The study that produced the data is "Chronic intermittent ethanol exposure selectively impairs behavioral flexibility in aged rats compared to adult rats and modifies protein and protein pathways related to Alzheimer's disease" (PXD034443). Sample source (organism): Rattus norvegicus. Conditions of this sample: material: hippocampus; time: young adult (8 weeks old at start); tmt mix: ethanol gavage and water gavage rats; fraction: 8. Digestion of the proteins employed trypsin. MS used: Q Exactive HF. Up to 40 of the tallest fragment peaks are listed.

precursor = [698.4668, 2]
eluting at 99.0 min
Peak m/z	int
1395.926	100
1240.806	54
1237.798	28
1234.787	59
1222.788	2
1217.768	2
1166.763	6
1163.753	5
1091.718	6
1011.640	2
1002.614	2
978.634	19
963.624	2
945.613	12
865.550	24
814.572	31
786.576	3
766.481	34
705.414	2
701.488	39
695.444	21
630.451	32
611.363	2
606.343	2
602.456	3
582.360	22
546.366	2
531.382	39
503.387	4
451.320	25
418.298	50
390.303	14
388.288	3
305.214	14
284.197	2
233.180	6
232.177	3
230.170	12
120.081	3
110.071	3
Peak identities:
- 451.32: y1 +K[TMTpro]
- 582.36: y2 +M
- 695.44: y3 +L
- 766.48: y4 +A
- 865.55: y5 +V
- 978.63: y6 +I
- 418.30: b1 +[TMTpro]-L
- 531.38: b2 +I
- 630.45: b3 +V
- 701.49: b4 +A
- 814.57: b5 +L
- 945.61: b6 +M
- 390.30: a1
- 503.39: a2
- 602.46: a3
- 786.58: a5
- 1395.93: parent
- 284.20: internal IVA
- 305.21: tag ion
Rank 1: [TMTpro]-LIVALMK[TMTpro]
Reliability: 0.70
Could also be: [TMTpro]-IIVAIMK[TMTpro] - 0.15; [TMTpro]-ILVALMK[TMTpro] - 0.15
Mass alone cannot separate the I and L versions.
Observed mass: 1394.919 Da